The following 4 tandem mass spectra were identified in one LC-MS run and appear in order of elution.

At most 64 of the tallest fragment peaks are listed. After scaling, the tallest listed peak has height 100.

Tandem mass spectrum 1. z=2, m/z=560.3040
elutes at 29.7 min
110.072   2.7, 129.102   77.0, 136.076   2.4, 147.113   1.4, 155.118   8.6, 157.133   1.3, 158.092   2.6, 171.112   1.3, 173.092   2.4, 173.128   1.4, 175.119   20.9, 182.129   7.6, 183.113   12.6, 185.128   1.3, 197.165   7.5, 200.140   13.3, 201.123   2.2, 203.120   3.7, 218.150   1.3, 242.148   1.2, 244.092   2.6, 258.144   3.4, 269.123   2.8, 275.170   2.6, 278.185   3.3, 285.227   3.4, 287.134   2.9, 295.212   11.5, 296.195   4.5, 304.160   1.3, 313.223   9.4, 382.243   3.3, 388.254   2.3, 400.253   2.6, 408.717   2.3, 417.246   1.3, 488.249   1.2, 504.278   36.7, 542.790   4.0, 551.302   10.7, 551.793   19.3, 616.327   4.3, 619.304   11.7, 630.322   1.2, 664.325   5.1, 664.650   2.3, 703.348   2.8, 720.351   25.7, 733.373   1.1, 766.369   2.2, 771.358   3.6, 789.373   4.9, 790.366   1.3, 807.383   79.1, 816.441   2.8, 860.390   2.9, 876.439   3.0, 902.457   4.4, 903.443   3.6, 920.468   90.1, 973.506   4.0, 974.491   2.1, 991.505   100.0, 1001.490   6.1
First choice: KALSTDSIER
Certainty: firm, 99%
Neutral mass: 1118.593 Da
Ions assigned:
m/z 157.133: int AL-CO
m/z 158.092: y(1)-NH3
m/z 173.128: int LS-CO
m/z 175.119: y(1)
m/z 182.129: b(2)-H2O
m/z 183.113: b(2)-NH3
m/z 185.128: int AL
m/z 200.140: b(2)
m/z 201.123: int LS
m/z 242.148: b(5)-H2O++
m/z 285.227: a(3)
m/z 287.134: y(2)-NH3
m/z 295.212: b(3)-H2O
m/z 296.195: b(3)-NH3
m/z 304.160: y(2)
m/z 313.223: b(3)
m/z 382.243: b(4)-H2O
m/z 400.253: b(4)
m/z 417.246: y(3)
m/z 504.278: y(4)
m/z 551.302: precursor-H2O++
m/z 551.793: precursor-NH3++
m/z 616.327: b(6)
m/z 619.304: y(5)
m/z 720.351: y(6)
m/z 789.373: y(7)-H2O
m/z 790.366: y(7)-NH3
m/z 807.383: y(7)
m/z 816.441: b(8)
m/z 902.457: y(8)-H2O
m/z 903.443: y(8)-NH3
m/z 920.468: y(8)
m/z 991.505: y(9)

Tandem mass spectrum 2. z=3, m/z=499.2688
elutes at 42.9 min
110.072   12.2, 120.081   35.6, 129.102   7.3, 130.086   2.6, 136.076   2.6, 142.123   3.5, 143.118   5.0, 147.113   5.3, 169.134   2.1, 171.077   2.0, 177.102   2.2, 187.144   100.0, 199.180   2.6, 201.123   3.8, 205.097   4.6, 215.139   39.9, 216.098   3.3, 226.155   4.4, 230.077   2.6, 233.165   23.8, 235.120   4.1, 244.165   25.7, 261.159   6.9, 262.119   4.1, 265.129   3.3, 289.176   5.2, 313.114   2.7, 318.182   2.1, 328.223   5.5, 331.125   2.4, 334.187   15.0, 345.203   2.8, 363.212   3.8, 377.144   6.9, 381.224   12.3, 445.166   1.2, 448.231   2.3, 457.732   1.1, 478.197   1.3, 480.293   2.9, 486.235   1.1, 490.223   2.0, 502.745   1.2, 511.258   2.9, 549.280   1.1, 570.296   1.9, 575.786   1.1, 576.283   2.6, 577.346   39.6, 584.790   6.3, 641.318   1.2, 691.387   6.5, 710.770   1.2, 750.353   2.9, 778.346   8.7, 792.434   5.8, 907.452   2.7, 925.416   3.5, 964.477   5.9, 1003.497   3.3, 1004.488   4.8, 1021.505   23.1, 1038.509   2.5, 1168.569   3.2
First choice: TLLFGGDTNPVHPK
Certainty: firm, 99%
Neutral mass: 1494.785 Da
Ions assigned:
m/z 110.072: H immonium
m/z 120.081: F immonium
m/z 129.102: y(1)-H2O
m/z 130.086: y(1)-NH3
m/z 147.113: y(1)
m/z 177.102: int FG-CO
m/z 187.144: a(2)
m/z 205.097: int FG
m/z 215.139: b(2)
m/z 216.098: int TN
m/z 226.155: y(2)-H2O
m/z 230.077: int GGD
m/z 233.165: int LF-CO
m/z 235.120: int HP
m/z 244.165: y(2)
m/z 261.159: int LF
m/z 262.119: int FGG
m/z 289.176: y(5)++
m/z 313.114: int DTN-H2O
m/z 318.182: int LFG
m/z 328.223: b(3)
m/z 331.125: int DTN
m/z 334.187: int PVH
m/z 363.212: y(3)-H2O
m/z 377.144: int FGGD
m/z 381.224: y(3)
m/z 448.231: int NPVH
m/z 480.293: y(4)
m/z 502.745: y(10)-NH3++
m/z 511.258: y(10)++
m/z 575.786: y(11)-H2O++
m/z 576.283: y(11)-NH3++
m/z 577.346: y(5)
m/z 584.790: y(11)++
m/z 691.387: y(6)
m/z 792.434: y(7)
m/z 964.477: y(9)
m/z 1003.497: y(10)-H2O
m/z 1004.488: y(10)-NH3
m/z 1021.505: y(10)
m/z 1168.569: y(11)

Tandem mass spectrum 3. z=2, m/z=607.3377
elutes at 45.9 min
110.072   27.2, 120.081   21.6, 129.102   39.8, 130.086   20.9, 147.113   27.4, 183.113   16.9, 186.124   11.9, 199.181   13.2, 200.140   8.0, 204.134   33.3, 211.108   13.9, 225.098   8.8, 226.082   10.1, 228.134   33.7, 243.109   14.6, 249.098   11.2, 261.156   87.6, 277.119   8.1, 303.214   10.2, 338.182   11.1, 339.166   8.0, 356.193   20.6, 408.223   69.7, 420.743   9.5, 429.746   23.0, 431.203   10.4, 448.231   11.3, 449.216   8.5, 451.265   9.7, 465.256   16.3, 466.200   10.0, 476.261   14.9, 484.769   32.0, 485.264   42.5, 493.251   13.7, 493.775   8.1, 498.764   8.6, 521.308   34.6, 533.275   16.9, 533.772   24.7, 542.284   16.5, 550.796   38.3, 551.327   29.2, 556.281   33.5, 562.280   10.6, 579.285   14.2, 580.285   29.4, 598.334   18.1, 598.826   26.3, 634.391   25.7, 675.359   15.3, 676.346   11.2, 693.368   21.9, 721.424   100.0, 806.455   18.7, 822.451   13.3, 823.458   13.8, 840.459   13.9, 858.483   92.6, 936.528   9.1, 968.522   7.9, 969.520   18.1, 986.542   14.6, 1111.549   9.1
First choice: LNQHSLLFGGK
Certainty: firm, 99%
Neutral mass: 1212.661 Da
Ions assigned:
m/z 110.072: H immonium
m/z 120.081: F immonium
m/z 129.102: y(1)-H2O
m/z 130.086: y(1)-NH3
m/z 147.113: y(1)
m/z 186.124: y(2)-H2O
m/z 200.140: a(2)
m/z 204.134: y(2)
m/z 211.108: b(2)-NH3
m/z 225.098: int HS
m/z 228.134: b(2)
m/z 243.109: int NQ
m/z 261.156: y(3)
m/z 338.182: b(3)-H2O
m/z 339.166: b(3)-NH3
m/z 356.193: b(3)
m/z 408.223: y(4)
m/z 420.743: y(8)-H2O++
m/z 429.746: y(8)++
m/z 451.265: int HSLL
m/z 465.256: a(4)
m/z 484.769: y(9)-H2O++
m/z 485.264: y(9)-NH3++
m/z 493.251: b(4)
m/z 493.775: y(9)++
m/z 521.308: y(5)
m/z 542.284: y(10)-NH3++
m/z 550.796: y(10)++
m/z 580.285: b(5)
m/z 598.334: precursor-H2O++
m/z 598.826: precursor-NH3++
m/z 634.391: y(6)
m/z 675.359: b(6)-H2O
m/z 676.346: b(6)-NH3
m/z 693.368: b(6)
m/z 721.424: y(7)
m/z 806.455: b(7)
m/z 858.483: y(8)
m/z 969.520: y(9)-NH3
m/z 986.542: y(9)

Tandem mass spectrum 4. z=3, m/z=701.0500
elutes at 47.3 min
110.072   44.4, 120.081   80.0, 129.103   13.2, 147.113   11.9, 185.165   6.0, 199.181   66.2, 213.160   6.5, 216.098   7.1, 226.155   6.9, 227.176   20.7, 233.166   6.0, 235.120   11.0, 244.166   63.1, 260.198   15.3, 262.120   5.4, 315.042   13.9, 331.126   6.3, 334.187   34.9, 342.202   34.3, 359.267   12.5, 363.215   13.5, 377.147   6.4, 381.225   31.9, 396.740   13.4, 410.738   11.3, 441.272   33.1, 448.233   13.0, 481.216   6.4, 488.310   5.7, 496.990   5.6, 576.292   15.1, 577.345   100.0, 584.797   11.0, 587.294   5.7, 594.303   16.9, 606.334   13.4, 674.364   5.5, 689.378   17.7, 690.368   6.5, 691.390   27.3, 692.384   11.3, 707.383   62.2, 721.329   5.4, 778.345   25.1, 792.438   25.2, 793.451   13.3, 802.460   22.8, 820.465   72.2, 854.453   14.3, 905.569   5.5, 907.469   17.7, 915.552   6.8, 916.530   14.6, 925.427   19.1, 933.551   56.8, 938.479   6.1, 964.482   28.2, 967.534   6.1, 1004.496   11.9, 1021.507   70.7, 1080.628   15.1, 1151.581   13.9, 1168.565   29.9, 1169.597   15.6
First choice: LINQHTLLFGGDTNPVHPK
Certainty: good, 90%
Neutral mass: 2100.128 Da
Ions assigned:
m/z 110.072: H immonium
m/z 120.081: F immonium
m/z 129.103: y(1)-H2O
m/z 147.113: y(1)
m/z 199.181: a(2)
m/z 216.098: int TN
m/z 226.155: y(2)-H2O
m/z 227.176: b(2)
m/z 235.120: int HP
m/z 244.166: y(2)
m/z 262.120: int FGG
m/z 331.126: int DTN
m/z 334.187: int PVH
m/z 363.215: y(3)-H2O
m/z 377.147: int FGGD
m/z 381.225: y(3)
m/z 410.738: b(7)++
m/z 448.233: int NPVH
m/z 481.216: int NQHT
m/z 577.345: y(5)
m/z 584.797: y(11)++
m/z 606.334: b(5)
m/z 674.364: y(6)-NH3
m/z 689.378: b(6)-H2O
m/z 691.390: y(6)
m/z 707.383: b(6)
m/z 792.438: y(7)
m/z 802.460: b(7)-H2O
m/z 820.465: b(7)
m/z 907.469: y(8)
m/z 916.530: b(8)-NH3
m/z 933.551: b(8)
m/z 964.482: y(9)
m/z 1021.507: y(10)
m/z 1080.628: b(9)
m/z 1168.565: y(11)

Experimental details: The biological material was derived from Homo sapiens. Fragmentation by HCD.